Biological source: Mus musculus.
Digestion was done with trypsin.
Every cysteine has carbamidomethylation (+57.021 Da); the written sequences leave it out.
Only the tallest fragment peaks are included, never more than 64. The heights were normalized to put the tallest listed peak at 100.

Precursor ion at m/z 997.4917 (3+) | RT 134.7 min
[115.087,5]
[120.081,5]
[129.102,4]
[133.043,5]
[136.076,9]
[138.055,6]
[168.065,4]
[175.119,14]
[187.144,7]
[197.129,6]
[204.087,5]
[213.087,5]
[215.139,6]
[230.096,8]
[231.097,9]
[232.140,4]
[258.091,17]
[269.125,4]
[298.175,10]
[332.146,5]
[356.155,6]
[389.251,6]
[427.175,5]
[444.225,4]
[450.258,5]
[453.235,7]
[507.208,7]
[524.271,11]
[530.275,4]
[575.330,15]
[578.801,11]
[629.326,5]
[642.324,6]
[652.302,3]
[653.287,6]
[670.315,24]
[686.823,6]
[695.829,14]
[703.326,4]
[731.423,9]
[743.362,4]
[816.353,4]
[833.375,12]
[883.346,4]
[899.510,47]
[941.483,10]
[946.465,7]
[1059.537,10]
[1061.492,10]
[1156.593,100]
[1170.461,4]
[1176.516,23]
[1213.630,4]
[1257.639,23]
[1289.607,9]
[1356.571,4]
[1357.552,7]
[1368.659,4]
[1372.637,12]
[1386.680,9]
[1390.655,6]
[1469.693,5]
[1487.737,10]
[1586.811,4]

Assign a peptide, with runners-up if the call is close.
PGNSSGGIYLDDITLTETPCPAGVWTIR
ID confidence: 0.99

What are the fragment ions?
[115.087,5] [?]
[120.081,5] [?]
[129.102,4] [?]
[133.043,5] [immonium C(cam)]
[136.076,9] [immonium Y]
[138.055,6] [?]
[168.065,4] [?]
[175.119,14] [y1]
[187.144,7] [int(IT-28)]
[197.129,6] [int(IT-18)]
[204.087,5] [?]
[213.087,5] [int(TE-18)]
[215.139,6] [int(IT)]
[230.096,8] [int(PC-28)]
[231.097,9] [int(TE)]
[232.140,4] [?]
[258.091,17] [int(PC)]
[269.125,4] [b3]
[298.175,10] [?]
[332.146,5] [int(TET)]
[356.155,6] [b4]
[389.251,6] [y3]
[427.175,5] [?]
[444.225,4] [int(GVWT)]
[450.258,5] [y8^2]
[453.235,7] [?]
[507.208,7] [int(YLDD)]
[524.271,11] [?]
[530.275,4] [y9^2]
[575.330,15] [y4]
[578.801,11] [y10^2]
[629.326,5] [y11^2]
[642.324,6] [a8]
[652.302,3] [b8-18]
[653.287,6] [b8-17]
[670.315,24] [b8]
[686.823,6] [?]
[695.829,14] [?]
[703.326,4] [?]
[731.423,9] [y6]
[743.362,4] [?]
[816.353,4] [b9-17]
[833.375,12] [b9]
[883.346,4] [?]
[899.510,47] [y8]
[941.483,10] [?]
[946.465,7] [b10]
[1059.537,10] [y9]
[1061.492,10] [b11]
[1156.593,100] [y10]
[1170.461,4] [?]
[1176.516,23] [b12]
[1213.630,4] [?]
[1257.639,23] [y11]
[1289.607,9] [b13]
[1356.571,4] [?]
[1357.552,7] [?]
[1368.659,4] [y12-18]
[1372.637,12] [b14-18]
[1386.680,9] [y12]
[1390.655,6] [b14]
[1469.693,5] [?]
[1487.737,10] [y13]
[1586.811,4] [?]